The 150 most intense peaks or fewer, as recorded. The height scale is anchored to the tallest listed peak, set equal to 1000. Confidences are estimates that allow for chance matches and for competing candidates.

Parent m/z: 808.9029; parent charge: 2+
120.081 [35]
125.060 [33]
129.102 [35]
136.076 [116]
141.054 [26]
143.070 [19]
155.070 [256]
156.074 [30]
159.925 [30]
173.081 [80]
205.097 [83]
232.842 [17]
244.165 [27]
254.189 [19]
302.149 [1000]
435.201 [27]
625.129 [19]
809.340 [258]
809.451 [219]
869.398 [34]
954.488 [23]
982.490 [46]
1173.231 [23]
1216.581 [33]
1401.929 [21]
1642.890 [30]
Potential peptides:
- KAFC(+57.02)SFQIYAVPW, moderate, 80%
Precursor neutral mass: 1615.791 Da
Matched peaks: 120.081 imm. F, 136.076 imm. Y, 205.097 y1, 302.149 y2, 435.201 b7++, 869.398 b7, 954.488 a8, 982.490 b8, 1216.581 b10

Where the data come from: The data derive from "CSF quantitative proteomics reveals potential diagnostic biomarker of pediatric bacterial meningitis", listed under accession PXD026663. Species of origin: Homo sapiens. Digestion of the proteins employed trypsin. Instrument used: Q Exactive. The peak lists were processed by MaxQuant, which moves fragments of known charge to their 1+ m/z.